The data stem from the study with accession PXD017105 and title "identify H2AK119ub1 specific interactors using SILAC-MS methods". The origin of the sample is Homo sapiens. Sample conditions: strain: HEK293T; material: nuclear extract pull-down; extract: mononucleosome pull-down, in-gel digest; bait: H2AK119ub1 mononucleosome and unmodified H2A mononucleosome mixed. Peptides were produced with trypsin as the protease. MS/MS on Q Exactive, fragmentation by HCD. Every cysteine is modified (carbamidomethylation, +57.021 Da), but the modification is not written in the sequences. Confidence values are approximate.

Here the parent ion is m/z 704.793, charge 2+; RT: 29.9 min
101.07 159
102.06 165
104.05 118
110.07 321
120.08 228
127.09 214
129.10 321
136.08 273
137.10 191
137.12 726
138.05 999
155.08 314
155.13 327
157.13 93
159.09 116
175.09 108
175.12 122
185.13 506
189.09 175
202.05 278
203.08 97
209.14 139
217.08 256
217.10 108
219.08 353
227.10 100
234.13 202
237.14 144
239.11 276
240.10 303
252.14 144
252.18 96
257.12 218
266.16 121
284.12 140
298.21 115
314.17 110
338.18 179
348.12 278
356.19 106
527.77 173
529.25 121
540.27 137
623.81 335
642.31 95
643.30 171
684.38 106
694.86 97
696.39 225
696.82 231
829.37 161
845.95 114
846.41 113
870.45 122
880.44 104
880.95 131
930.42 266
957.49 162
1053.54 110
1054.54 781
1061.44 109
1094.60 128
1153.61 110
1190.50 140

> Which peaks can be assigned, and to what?
155.13 is y1, 529.25 is y4, 643.30 is y5, 829.37 is y6, 930.42 is y7, 1190.50 is y9, 219.08 is b2, 348.12 is b3, 137.12 is y1-H2O, 266.16 is y2-H2O, 155.08 is b2-CH4SO, 284.12 is b3-CH4SO, 102.06 is E immonium, 104.05 is M immonium, 159.09 is W immonium

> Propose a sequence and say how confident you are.
AM[Oxidation]EMTWNNMEK[Label:13C(6)15N(2)]
Certainty: very high, 99%
Other candidates: -

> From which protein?
Nucleolar transcription factor 1 (UBTF, P17480), residues 514 to 524.

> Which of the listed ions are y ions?
y1, y4, y5, y6, y7 and y9.

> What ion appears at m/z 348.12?
Peak m/z 348.12 -> b3: the first 3 residues (AME), charge 1+.

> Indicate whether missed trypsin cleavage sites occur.
Count: 0.